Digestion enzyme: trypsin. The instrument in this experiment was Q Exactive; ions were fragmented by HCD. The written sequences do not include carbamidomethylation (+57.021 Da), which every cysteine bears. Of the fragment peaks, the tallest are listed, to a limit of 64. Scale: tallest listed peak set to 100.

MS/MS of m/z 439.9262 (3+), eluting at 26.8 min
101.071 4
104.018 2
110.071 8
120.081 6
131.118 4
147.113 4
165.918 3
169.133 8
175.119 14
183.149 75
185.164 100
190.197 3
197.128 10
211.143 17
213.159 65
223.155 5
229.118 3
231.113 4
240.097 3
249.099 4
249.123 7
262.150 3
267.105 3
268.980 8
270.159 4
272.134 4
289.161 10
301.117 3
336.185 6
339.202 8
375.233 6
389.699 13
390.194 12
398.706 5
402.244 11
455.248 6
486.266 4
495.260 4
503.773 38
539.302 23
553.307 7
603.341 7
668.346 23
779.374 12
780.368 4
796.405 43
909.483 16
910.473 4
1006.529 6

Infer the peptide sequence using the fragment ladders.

Taking the precursor at m/z 439.9262 with its charge of 3+, we get a neutral mass of 1316.757 Da.

y series, read from the C-terminus, starting from water plus a proton (19.018):
y1 175.119: +156.101 = R
y2 289.161: +114.042 = N
y3 402.244: +113.083 = L/I
y4 539.302: +137.058 = H
y5 668.346: +129.044 = E
y6 796.405: +128.059 = Q
y7 909.483: +113.078 = L/I
y8 1006.529: +97.046 = P
Subtract the last y ion from the whole peptide (MH+): 311.24 = a gap (residues unknown)

What the steps support is <311.24>PLQEHLNR; they leave the rest open. Leu and Ile weigh the same, so both are written L.

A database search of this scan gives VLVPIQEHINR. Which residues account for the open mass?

311.24 = VLV (calculated 311.221)
The peptide's calculated mass is 1316.756 Da.

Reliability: secure
Peak annotations: 185.164 = a(2), 183.149 = internal-PI-CO, 213.159 = b(2), 796.405 = y(6), 503.773 = y(8)^2, 539.302 = y(4), 668.346 = y(5), 211.143 = internal-PI, 909.483 = y(7), 175.119 = y(1), 389.699 = y(6)-H2O^2, 390.194 = y(6)-NH3^2, 779.374 = y(6)-NH3, 402.244 = y(3), 289.161 = y(2), 197.128 = internal-VP, 110.071 = imm. H, 169.133 = internal-VP-CO, 339.202 = internal-PIQ, 553.307 = y(9)^2, 1006.529 = y(8), 336.185 = y(8)^3, 455.248 = y(7)^2, 398.706 = y(6)^2, 272.134 = y(2)-NH3, 270.159 = y(4)^2, 495.260 = y(8)-NH3^2, 101.071 = imm. Q